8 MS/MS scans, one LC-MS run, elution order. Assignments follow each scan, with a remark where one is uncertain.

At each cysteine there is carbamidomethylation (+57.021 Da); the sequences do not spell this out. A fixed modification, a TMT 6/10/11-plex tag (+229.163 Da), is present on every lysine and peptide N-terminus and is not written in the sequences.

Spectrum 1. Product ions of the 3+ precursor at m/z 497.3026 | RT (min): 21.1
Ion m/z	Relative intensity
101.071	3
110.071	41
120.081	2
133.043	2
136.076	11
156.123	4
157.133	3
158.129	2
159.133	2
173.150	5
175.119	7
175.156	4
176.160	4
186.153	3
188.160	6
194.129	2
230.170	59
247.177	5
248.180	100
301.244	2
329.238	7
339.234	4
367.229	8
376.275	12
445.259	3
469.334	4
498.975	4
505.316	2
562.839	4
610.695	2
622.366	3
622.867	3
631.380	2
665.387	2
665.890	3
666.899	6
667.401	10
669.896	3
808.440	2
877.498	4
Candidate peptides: no confident match

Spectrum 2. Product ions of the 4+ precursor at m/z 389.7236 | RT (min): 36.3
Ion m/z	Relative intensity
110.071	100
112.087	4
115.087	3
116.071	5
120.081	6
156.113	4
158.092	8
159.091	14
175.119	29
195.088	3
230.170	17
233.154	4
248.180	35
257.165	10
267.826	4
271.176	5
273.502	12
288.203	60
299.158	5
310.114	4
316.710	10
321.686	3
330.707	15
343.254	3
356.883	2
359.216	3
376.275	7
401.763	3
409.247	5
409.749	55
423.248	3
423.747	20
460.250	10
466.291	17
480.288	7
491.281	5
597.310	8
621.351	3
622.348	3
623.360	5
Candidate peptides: no peptide assigned

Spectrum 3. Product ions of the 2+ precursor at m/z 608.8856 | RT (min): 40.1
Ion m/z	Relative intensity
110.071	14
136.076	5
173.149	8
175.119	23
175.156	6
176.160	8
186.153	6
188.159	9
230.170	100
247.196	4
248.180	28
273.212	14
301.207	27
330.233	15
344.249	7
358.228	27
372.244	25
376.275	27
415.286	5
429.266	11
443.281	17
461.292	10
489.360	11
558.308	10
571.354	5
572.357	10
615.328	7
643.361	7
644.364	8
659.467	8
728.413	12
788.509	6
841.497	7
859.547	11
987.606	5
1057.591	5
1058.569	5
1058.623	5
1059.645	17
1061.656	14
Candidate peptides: {"QAEGLIK": "good, 85%", "QAEGLLK": "speculative, 5%"}
Leucine and isoleucine cannot be told apart here.
Calculated mass: 1215.7593 Da
Matched intensity: 46%
Order not fixed by the main ion series: none
Peak identities under the best match: 230.17 is tag ion | 376.28 is y1 | 358.23 is b1 | 330.23 is y4(2+) | 728.41 is b5 | 489.36 is y2 | 859.55 is y6 | 429.27 is b2 | 558.31 is b3 | 659.47 is y4 | 841.50 is b6 | 615.33 is b4 | 788.51 is y5

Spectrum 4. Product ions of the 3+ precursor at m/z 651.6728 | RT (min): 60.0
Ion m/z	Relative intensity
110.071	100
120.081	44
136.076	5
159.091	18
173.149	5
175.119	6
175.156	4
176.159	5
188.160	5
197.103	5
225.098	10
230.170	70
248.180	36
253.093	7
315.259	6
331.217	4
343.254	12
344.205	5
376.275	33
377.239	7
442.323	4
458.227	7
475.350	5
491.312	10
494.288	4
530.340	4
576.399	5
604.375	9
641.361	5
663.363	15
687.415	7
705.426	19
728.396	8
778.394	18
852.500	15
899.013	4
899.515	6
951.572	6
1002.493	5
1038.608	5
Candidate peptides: {"FNLTFVSHDGDDK": "good, 95%"}
Calculated mass: 1952.0045 Da
Matched intensity: 49%
Organism: Oreochromis niloticus
Order not fixed by the main ion series: N2-L3, G10-D11, D12-K13
Peak identities: 110.07 is imm H | 120.08 is imm F | 705.43 is b4 | 778.39 is y5 | 852.50 is b5 | 663.36 is y4 | 491.31 is y2 | 604.38 is b3 | 687.42 is b4-18 | 458.23 is y6(2+) | 377.24 is b1 | 951.57 is b6 | 1002.49 is y7 | 1038.61 is b7

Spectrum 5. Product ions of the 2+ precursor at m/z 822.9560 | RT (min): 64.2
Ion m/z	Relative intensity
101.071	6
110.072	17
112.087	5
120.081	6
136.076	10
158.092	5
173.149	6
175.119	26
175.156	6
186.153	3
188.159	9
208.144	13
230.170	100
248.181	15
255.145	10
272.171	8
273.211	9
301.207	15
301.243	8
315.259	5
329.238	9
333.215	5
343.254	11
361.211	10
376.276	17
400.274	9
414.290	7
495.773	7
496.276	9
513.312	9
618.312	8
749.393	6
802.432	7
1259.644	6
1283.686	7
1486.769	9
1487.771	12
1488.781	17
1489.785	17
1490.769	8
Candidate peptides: {"MQELALSEGALPR isolated at M+1": "good, 90%"}
Calculated mass: 1642.8915 Da
Matched intensity: 45%
Order not fixed by the main ion series: Q2-E3, L4-A5, L6-E8, G9-A10
Peak identities: 230.17 is tag ion | 175.12 is y1 | 255.15 is y2-17 | 361.21 is b1 | 513.31 is y5 | 272.17 is y2 | 618.31 is b3 | 1283.69 is y12 | 802.43 is b5 | 101.07 is imm Q | 1259.64 is b10 | 112.09 is imm R-17 | 158.09 is y1-17 | 333.22 is a1

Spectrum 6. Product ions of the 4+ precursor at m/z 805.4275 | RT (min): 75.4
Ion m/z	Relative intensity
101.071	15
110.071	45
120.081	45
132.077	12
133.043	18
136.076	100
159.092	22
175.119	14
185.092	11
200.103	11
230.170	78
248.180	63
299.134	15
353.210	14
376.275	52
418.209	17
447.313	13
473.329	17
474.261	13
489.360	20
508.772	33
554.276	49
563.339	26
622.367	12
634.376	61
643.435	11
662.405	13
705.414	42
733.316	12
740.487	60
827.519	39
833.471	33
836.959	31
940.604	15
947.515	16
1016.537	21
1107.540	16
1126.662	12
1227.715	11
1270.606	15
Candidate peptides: {"FSVAAQNCYIVPSGGFTGEISPAM[Oxidation]IK": "good, 90%"}
Calculated mass: 3217.6557 Da
Matched intensity: 62%
Organism: Oreochromis niloticus
Order not fixed by the main ion series: F1-V3, I10-M24
Peak identities: 136.08 is imm Y | 230.17 is tag ion | 634.38 is b4 | 740.49 is y5-64 | 376.28 is y1 | 120.08 is imm F | 705.41 is b5 | 827.52 is y6-64 | 833.47 is b6 | 563.34 is b3 | 489.36 is y2 | 133.04 is imm C(cam) | 1107.54 is b8 | 947.52 is b7 | 101.07 is imm Q | 299.13 is int(PSGG) | 1270.61 is b9 | 940.60 is y7-64 | 1126.66 is y9-64 | 643.44 is y4-64 | 1227.72 is y10-64

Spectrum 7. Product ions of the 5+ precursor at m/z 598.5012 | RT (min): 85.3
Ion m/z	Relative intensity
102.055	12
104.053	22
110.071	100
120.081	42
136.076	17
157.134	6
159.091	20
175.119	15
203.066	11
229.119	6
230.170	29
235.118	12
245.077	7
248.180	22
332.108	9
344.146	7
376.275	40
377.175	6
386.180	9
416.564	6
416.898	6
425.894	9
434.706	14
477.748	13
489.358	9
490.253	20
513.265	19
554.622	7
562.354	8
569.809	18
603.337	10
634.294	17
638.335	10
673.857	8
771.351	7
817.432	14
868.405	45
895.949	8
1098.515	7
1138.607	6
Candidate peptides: unassigned

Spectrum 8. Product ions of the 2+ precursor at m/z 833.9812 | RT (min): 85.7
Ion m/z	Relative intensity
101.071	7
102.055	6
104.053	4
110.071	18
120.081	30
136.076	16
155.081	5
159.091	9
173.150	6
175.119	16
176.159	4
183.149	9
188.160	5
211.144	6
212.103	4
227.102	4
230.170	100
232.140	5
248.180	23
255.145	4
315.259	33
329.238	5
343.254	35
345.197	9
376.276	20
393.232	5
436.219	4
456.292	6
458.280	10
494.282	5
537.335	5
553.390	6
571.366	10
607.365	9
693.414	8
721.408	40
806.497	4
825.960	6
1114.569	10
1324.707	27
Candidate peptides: {"IPLPGPMFEALPR": "fair, 70%"}
Peak identities: 230.17 is tag ion | 343.25 is b1 | 315.26 is a1 | 120.08 is imm F | 1324.71 is y12 | 175.12 is y1 | 1114.57 is y10 | 456.29 is y4 | 102.06 is imm E | 553.39 is b3 | 104.05 is imm M | 255.15 is y2-17

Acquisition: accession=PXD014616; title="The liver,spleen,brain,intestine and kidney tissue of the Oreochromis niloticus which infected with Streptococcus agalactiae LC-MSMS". Sample species: Oreochromis niloticus niloticus. Nile tilapia were infected with a virulent Streptococcus agalactiae strain (HN016) or its attenuated passage-derived strain (YM001), alongside uninfected controls, to study how the pathogen causes acute meningitis. Host tissues were analysed by TMT-labelled quantitative proteomics with high-pH peptide fractionation. Tissue lysis in urea/SDS, reduction, alkylation, trypsin digestion, TMT labelling, pooling, high-pH reversed-phase fractionation, then nanoLC C18 with Q Exactive MS/MS (m/z 350-1300). The sample: fraction: 10. Enzyme: trypsin. The instrument in this experiment was Q Exactive; ions were fragmented by HCD.